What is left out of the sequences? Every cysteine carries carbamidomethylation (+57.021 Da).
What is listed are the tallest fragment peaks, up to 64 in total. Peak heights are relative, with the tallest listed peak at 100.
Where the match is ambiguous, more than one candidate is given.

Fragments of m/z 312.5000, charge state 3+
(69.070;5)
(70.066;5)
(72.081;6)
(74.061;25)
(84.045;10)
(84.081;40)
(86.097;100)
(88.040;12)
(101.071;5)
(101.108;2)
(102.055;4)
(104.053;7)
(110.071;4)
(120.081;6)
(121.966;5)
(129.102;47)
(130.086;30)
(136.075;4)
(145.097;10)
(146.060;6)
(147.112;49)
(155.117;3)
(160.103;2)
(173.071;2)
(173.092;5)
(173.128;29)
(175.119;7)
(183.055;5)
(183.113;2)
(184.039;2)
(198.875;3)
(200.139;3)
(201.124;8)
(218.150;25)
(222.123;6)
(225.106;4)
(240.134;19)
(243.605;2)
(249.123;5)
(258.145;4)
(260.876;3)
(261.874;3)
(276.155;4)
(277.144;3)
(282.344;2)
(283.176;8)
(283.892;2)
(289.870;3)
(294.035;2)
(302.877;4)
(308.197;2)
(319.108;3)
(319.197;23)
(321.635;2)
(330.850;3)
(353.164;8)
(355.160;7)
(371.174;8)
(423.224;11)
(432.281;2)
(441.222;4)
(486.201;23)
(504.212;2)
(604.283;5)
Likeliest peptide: EKMDLTAK - very high
Chemical formula: C39H70N10O14S | Explained intensity: 70% | Backbone bonds with an ion: 5 of 7 | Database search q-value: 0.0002 | Source protein: Malate dehydrogenase, cytoplasmic (Mdh1, P14152) | Position in protein: 311-318 | Protein's organism: Mus musculus | Neutral mass: 934.478 Da | Order not fixed by the main ion series: E1-K2, M3-D4
Explained peaks:
y1 147.112
y1(2+) 74.061
y2 218.150
y3 319.197
y3(2+) 160.103
y4 432.281
b2 258.145
b4 504.212
y1-H2O 129.102
y1-NH3 130.086
y2-H2O 200.139
y2-NH3 201.124
b2-H2O 240.134
b3-H2O 371.174
b4-H2O 486.201
b4-H2O(2+) 243.605
a1 102.055
int TA-CO 145.097
int TA 173.092
Imm-E-H2O 84.045
Imm-K-NH3 84.081
Imm-L/I 86.097
Imm-D 88.040
Imm-K 101.108
Imm-M 104.053

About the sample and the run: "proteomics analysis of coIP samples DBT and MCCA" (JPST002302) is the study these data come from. This sample is of Mus musculus origin. Experimental condition: genotype: wild type; treatment: IgG control pull-down. Digestion enzyme: trypsin. Instrument: Q Exactive; fragmentation: HCD.